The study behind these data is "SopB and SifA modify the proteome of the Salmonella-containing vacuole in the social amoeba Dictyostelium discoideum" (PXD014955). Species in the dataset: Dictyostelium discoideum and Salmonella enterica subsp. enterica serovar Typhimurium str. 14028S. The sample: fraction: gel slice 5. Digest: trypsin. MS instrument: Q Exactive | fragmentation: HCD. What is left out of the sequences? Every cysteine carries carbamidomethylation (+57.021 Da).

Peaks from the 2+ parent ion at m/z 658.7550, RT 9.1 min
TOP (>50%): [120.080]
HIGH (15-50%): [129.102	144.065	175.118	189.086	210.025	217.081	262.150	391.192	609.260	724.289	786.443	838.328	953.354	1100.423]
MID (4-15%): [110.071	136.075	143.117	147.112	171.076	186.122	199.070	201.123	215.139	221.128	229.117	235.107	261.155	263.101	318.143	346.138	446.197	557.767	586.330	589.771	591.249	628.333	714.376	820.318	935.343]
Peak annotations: 120.08 (immonium F), 175.12 (y1), 189.09 (a2), 199.07 (b2-H2O), 217.08 (b2), 235.11 (int FD-CO), 262.15 (y2), 263.10 (int FD), 346.14 (b3-H2O), 391.19 (y3), 591.25 (y4-H2O), 609.26 (y4), 724.29 (y5), 820.32 (y6-H2O), 838.33 (y6), 935.34 (y7-H2O), 953.35 (y7), 1100.42 (y8)
Proposed peptide: DTFDNDW(diox)ESR
ID confidence: 0.90
Lower-ranked matches: none in contention
PTMs: dioxidation on W7; Precursor error: +0.1 ppm; Intensity explained: 67%; Backbone bonds with an ion: 8 of 9; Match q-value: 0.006; Observed mass: 1315.495 Da